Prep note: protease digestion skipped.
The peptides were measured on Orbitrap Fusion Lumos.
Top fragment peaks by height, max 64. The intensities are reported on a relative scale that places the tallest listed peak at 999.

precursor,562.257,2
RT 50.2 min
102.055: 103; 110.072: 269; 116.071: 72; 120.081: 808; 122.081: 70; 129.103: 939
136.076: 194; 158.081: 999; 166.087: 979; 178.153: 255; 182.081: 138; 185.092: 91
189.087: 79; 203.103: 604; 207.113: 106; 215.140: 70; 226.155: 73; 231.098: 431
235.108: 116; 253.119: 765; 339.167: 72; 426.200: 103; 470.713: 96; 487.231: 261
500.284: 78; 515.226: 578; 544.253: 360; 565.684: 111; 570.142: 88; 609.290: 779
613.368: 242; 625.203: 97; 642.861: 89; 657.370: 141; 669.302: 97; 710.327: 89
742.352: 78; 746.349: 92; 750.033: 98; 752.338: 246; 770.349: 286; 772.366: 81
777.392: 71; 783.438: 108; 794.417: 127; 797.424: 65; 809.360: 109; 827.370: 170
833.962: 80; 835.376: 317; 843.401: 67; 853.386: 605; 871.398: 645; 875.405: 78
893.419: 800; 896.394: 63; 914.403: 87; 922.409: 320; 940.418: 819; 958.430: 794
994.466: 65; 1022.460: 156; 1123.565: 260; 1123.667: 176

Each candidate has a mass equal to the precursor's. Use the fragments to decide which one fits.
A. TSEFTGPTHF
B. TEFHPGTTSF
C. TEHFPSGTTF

It is B, TEFHPGTTSF.

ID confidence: 99%
Peak labels: immonium E (102.055), immonium H (110.072), immonium F (120.081), y1 (166.087), internal TS (189.087), a2 (203.103), b2 (231.098), y2-H2O (235.108), y2 (253.119), b9-H2O++ (470.713), a4 (487.231), b4 (515.226), y6 (609.290), b6 (669.302), a7 (742.352), y7 (746.349), b7-H2O (752.338), b7 (770.349), a8 (843.401), b8-H2O (853.386), b8 (871.398), y8-H2O (875.405), y8 (893.419), b9-H2O (940.418), b9 (958.430), y9 (1022.460)